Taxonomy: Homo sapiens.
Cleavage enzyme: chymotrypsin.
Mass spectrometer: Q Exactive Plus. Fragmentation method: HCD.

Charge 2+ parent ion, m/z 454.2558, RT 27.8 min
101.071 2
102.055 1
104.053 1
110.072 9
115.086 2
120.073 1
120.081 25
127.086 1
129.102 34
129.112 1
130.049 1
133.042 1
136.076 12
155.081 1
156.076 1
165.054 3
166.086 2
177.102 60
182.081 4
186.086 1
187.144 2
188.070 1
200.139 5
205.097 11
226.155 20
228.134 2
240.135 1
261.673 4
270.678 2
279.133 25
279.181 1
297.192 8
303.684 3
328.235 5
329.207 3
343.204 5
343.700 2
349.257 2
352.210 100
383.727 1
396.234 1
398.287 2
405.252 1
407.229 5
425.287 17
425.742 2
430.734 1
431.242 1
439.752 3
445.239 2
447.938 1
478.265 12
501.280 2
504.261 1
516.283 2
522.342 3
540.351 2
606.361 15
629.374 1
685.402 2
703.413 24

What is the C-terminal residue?
Tyrosine, written Y.

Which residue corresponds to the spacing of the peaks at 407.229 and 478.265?
Delta = 71.036; match: alanine (A) (residue mass 71.037).

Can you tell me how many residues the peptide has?
It has 8 residues.

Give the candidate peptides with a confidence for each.
GFPKAKPY [secure]

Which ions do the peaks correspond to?
imm. F: 120.081
imm. Y: 136.076
a2: 177.102
y1: 182.081
int KA: 200.139
b2: 205.097
int PK: 226.155
y2: 279.133
int PKA: 297.192
y5++: 303.684
int KAK: 328.235
y6-NH3++: 343.700
y6++: 352.210
y3: 407.229
int PKAK: 425.287
y7++: 425.742
y4: 478.265
b5: 501.280
int PKAKP: 522.342
y5: 606.361
b6: 629.374
y6: 703.413